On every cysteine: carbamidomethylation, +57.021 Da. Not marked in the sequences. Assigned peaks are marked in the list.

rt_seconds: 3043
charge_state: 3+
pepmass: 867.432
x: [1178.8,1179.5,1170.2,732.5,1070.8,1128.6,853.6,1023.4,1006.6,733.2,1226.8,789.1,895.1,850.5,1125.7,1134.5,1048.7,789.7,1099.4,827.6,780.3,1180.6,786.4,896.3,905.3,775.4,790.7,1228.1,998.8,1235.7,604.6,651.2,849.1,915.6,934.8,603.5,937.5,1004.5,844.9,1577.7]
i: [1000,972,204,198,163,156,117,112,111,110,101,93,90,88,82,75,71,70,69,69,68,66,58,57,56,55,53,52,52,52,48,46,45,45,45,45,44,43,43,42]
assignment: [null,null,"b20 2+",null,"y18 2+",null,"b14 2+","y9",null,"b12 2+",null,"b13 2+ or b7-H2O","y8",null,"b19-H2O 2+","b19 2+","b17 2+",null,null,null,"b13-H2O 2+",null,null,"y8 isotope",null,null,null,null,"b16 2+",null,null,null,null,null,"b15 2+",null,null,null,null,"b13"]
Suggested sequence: ALEFFAQHELDYIQYQVTAADK
How sure: 90%
Chemical formula: C120H174N28O37 | Monoisotopic mass: 2599.2595 Da | Bond coverage: 9 of 21 | Taxon: Trichococcus patagoniensis | Observed mass: 2599.274 Da

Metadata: The biological material was derived from Trichococcus patagoniensis. Sample details: strain: DSM 18806T; material: cells; treatment: growth at 30 °C; extract: French press lysate, in-gel tryptic digest; fraction: gel slice b. The proteins were cleaved with trypsin. Fragmentation by CID; spectra measured on LTQ Orbitrap. Low-resolution MS/MS; allow 0.5 m/z on fragment masses.